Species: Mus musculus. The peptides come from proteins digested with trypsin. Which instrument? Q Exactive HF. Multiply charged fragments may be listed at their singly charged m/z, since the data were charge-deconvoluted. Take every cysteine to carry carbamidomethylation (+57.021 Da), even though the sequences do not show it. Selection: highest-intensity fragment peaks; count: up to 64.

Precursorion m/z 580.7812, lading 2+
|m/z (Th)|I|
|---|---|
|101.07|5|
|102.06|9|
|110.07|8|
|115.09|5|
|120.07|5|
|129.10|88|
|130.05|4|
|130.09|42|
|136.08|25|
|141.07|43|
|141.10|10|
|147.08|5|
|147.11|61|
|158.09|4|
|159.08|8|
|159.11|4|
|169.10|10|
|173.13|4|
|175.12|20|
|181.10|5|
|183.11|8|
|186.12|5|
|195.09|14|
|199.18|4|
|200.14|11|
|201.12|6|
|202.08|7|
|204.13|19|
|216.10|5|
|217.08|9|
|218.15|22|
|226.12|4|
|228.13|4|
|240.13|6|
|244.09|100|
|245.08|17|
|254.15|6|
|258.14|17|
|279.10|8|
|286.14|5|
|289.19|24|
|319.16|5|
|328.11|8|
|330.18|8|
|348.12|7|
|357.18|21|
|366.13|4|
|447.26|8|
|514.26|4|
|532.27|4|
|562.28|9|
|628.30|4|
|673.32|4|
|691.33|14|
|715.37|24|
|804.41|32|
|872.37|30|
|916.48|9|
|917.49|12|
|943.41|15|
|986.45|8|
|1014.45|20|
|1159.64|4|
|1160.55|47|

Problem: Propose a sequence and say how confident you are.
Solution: DELRDQDAAK [firm]

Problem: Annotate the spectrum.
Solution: 147.11 y1 | 218.15 y2 | 289.19 y3 | 532.27 y5 | 916.48 y8 | 245.08 b2 | 514.26 b4 | 872.37 b7 | 943.41 b8 | 1014.45 b9 | 129.10 y1-H2O | 130.09 y1-NH3 | 200.14 y2-H2O | 201.12 y2-NH3 | 217.08 a2 | 986.45 a9 | 1160.55 p | 101.07 immonium Q | 102.06 immonium E